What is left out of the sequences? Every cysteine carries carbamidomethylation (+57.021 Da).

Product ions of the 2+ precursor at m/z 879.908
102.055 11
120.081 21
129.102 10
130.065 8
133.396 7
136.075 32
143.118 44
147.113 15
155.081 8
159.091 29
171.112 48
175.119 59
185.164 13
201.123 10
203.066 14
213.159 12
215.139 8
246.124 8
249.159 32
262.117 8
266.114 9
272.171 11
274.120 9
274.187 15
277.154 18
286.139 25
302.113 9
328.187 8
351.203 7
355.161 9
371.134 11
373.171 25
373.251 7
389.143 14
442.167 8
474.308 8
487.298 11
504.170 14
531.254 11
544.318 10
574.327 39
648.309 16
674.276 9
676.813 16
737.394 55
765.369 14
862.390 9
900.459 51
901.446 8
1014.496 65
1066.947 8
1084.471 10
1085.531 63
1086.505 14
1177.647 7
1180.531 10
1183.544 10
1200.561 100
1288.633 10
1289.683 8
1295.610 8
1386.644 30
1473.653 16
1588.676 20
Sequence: AVDSWDANYYSNVVR
Match probability: 0.99
Calculated monoisotopic mass: 1757.8009 Da; Explained intensity: 68%; Bond coverage: 13 of 14; From protein: Peroxidase (AXG93_4877s1230, A0A176WBV4); Protein positions: 245-259; Species: Marchantia polymorpha; Residues the ladder does not order: A1-V2
Peaks accounted for:
102.055 11 ?
120.081 21 ?
129.102 10 ?
130.065 8 ?
133.396 7 ?
136.075 32 imm(Y)
143.118 44 a2
147.113 15 ?
155.081 8 ?
159.091 29 imm(W)
171.112 48 b2
175.119 59 y1
185.164 13 ?
201.123 10 ?
203.066 14 internal DS
213.159 12 ?
215.139 8 ?
246.124 8 internal SW-CO
249.159 32 ?
262.117 8 ?
266.114 9 ?
272.171 11 ?
274.120 9 internal SW
274.187 15 y2
277.154 18 ?
286.139 25 b3
302.113 9 internal WD
328.187 8 ?
351.203 7 ?
355.161 9 b4-H2O
371.134 11 internal DSW-H2O
373.171 25 b4
373.251 7 y3
389.143 14 internal DSW
442.167 8 ?
474.308 8 ?
487.298 11 y4
504.170 14 internal DSWD
531.254 11 ?
544.318 10 ?
574.327 39 y5
648.309 16 ?
674.276 9 b6
676.813 16 ?
737.394 55 y6
765.369 14 ?
862.390 9 ?
900.459 51 y7
901.446 8 ?
1014.496 65 y8
1066.947 8 ?
1084.471 10 ?
1085.531 63 y9
1086.505 14 ?
1177.647 7 ?
1180.531 10 ?
1183.544 10 y10-NH3
1200.561 100 y10
1288.633 10 ?
1289.683 8 ?
1295.610 8 ?
1386.644 30 y11
1473.653 16 y12
1588.676 20 y13

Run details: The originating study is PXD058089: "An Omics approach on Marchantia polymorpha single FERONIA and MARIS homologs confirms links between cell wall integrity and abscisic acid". The biological source of the sample is Marchantia polymorpha. Experimental condition: run type: fraction series; material: thallus with rhizoids; pooled conditions: Tak-1, Tak-2, Mpfer-1, Mpmri-1; extract: strong cation exchange fractionation; fraction: SCX fraction 6. Protease used: trypsin. Fragmentation was carried out by HCD, with Q Exactive Plus as the instrument.